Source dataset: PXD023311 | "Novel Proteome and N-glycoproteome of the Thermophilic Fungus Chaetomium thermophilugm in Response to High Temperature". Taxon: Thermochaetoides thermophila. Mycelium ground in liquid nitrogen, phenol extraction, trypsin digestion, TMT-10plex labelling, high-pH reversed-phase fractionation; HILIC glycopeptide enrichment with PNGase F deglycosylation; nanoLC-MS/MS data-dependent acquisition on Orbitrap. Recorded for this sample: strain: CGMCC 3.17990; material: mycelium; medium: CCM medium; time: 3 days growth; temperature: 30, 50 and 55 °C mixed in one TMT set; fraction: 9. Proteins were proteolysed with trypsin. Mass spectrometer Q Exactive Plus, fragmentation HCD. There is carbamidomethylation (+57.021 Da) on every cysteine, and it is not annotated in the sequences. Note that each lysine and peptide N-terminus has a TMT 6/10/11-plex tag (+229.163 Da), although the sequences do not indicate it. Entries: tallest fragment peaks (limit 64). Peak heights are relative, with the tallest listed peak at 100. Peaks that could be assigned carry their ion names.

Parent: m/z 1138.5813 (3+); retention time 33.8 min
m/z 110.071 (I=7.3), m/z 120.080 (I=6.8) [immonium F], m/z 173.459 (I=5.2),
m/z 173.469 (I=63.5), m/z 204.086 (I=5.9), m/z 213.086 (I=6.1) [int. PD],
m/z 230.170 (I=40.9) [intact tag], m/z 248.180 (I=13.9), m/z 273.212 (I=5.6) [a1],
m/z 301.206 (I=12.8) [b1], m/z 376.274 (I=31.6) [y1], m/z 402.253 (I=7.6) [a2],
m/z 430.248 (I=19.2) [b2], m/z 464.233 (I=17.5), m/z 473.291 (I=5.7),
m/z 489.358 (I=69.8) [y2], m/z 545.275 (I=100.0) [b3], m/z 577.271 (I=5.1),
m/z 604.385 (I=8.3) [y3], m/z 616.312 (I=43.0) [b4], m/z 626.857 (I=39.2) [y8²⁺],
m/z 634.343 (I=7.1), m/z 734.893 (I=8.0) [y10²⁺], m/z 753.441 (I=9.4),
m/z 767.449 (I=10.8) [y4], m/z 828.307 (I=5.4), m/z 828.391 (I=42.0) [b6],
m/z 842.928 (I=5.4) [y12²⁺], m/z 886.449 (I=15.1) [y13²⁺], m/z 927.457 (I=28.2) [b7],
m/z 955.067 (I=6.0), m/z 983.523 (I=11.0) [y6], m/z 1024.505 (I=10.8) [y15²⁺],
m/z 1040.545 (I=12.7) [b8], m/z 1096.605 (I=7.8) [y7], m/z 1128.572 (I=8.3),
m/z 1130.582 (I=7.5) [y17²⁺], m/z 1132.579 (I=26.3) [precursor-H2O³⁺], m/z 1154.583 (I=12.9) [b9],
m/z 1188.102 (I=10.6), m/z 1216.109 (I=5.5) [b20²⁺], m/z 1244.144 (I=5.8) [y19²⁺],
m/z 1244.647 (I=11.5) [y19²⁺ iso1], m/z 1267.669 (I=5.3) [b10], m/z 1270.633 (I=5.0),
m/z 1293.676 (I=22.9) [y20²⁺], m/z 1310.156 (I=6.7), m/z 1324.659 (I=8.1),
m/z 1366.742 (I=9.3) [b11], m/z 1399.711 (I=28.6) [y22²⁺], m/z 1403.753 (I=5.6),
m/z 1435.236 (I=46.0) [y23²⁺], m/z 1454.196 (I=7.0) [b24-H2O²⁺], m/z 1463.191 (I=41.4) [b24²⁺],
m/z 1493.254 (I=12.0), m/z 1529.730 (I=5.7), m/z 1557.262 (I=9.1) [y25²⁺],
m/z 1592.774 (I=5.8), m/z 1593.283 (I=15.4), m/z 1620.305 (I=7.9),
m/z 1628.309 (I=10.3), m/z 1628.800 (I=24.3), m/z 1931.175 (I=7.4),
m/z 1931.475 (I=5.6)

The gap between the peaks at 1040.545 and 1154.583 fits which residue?
Subtraction gives 114.038, which matches the residue mass of asparagine (N) (114.043).

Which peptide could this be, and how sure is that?
1. AEDAPDVLNLVFESSETDRISEYDLK - 0.99

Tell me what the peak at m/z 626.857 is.
Identity of m/z 626.857: y8²⁺ - the last 8 residues (RISEYDLK), charge 2+.

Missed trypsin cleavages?
After R19; 1 in total.

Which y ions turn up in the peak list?
y1, y2, y3, y4, y6, y7, y8, y10, y12, y13, y15, y17, y19, y20, y22, y23 and y25.

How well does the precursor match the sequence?
-2.1 ppm, based on a calculated m/z of 1138.5837.